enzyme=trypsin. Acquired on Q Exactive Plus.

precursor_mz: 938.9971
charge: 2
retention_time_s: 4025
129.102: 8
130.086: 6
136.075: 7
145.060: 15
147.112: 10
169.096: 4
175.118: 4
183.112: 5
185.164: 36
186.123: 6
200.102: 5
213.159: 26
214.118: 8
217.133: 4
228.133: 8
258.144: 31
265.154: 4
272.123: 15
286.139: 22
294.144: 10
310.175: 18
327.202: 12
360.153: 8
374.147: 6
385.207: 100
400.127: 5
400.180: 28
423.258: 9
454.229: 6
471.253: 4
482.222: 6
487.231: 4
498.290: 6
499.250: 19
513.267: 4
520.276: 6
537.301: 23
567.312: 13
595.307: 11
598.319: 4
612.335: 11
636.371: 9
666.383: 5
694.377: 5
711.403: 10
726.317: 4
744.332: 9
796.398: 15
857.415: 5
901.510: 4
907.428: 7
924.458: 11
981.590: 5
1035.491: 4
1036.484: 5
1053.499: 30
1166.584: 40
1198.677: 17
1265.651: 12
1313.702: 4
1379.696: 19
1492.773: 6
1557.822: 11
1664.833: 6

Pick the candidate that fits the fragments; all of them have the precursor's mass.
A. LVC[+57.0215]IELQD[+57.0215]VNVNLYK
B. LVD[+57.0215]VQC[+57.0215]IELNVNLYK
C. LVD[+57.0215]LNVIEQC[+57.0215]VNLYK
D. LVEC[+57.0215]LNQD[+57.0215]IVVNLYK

Final answer: C, LVD[+57.0215]LNVIEQC[+57.0215]VNLYK. Matched b and y ions: 7 for A, 11 for B, 18 for C and 8 for D.

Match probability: 90%
Identified fragments: {"385.207": "b3", "1166.584": "y9", "185.164": "a2", "258.144": "int(D[+57.0215]L-28)", "1053.499": "y8", "400.180": "int(D[+57.0215]LN)", "213.159": "b2", "537.301": "y4", "286.139": "int(D[+57.0215]L)", "499.250": "int(VD[+57.0215]LN)", "1379.696": "y11", "310.175": "y2", "796.398": "y6", "272.123": "int(VD[+57.0215])", "1265.651": "y10", "327.202": "int(LNV)", "924.458": "y7", "612.335": "b5", "595.307": "b5-17", "711.403": "b6", "147.112": "y1", "423.258": "y3", "636.371": "y5", "129.102": "y1-18", "228.133": "int(LN)", "214.118": "int(NV)", "136.075": "Imm-Y", "907.428": "y7-17", "1492.773": "y12", "498.290": "b4", "130.086": "y1-17", "374.147": "int(C[+57.0215]VN)", "520.276": "y4-17", "1664.833": "y13", "186.123": "int(NV-28)", "694.377": "b6-17", "1035.491": "y8-18", "487.231": "int(C[+57.0215]VNL)"}